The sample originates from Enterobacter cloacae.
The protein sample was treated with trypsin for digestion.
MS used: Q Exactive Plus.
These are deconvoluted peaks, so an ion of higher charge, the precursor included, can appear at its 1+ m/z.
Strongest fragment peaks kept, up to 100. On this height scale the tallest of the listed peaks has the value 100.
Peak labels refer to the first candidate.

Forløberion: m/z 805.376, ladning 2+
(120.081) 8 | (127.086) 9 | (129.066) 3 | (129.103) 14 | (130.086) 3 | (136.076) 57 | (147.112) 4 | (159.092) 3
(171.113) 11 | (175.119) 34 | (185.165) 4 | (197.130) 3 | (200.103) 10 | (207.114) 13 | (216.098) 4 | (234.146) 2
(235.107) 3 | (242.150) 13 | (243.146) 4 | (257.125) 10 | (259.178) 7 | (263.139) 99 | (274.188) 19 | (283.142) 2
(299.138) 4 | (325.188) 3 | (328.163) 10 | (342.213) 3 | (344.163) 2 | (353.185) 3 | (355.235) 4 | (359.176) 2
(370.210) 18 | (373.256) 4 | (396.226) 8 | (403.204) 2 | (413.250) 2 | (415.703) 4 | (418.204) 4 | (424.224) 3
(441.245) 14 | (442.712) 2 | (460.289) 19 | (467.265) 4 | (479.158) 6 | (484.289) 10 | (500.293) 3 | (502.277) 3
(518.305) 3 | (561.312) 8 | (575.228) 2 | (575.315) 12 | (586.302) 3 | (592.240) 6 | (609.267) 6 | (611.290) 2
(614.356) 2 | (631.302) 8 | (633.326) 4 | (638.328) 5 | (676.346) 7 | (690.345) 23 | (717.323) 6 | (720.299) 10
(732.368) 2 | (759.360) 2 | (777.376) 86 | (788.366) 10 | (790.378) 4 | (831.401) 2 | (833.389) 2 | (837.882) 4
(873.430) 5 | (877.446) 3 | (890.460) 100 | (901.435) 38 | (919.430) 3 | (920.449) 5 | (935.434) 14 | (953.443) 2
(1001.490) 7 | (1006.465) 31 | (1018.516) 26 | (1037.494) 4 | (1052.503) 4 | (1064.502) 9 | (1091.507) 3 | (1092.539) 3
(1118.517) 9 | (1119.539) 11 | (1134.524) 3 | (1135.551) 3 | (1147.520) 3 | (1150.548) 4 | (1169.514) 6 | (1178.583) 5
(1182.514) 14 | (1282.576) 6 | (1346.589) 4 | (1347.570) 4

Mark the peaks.
175.119: y1 +R, 274.188: y2 +V, 373.256: y3 +V, 460.289: y4 +S, 575.315: y5 +D, 690.345: y6 +D, 777.376: y7 +S, 890.460: y8 +L, 1018.516: y9 +Q, 1169.514: y10 +C[+47.9847], 171.113: b2 +LG, 242.150: b3 +A, 370.210: b4 +Q, 441.245: b5 +A, 592.240: b6 +C[+47.9847], 720.299: b7 +Q, 833.389: b8 +L, 759.360: y7-H2O, 873.430: y8-NH3, 1001.490: y9-NH3, 353.185: b4-NH3, 424.224: b5-NH3, 342.213: a4, 413.250: a5, 129.066: int(GA), 200.103: int(AQ), 257.125: int(GAQ), 328.163: int(GAQA), 479.158: int(QAC[+47.9847]Q)

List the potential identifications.
LGAQAC[+47.9847]QLSDDSVVR
ID confidence: good, 90%

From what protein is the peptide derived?
CTP synthase (pyrG, A0A155Z004), residues 441 to 455 (shared; other genes: 1).

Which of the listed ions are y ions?
y1, y2, y3, y4, y5, y6, y7, y8, y9 and y10.

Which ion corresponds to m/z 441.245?
Ion: b5. m/z: 441.245. Corresponds to the first 5 residues (LGAQA), charge 1+.

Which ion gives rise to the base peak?
The identity of the m/z 890.460 peak is y8: the last 8 residues (LSDDSVVR), charge 1+.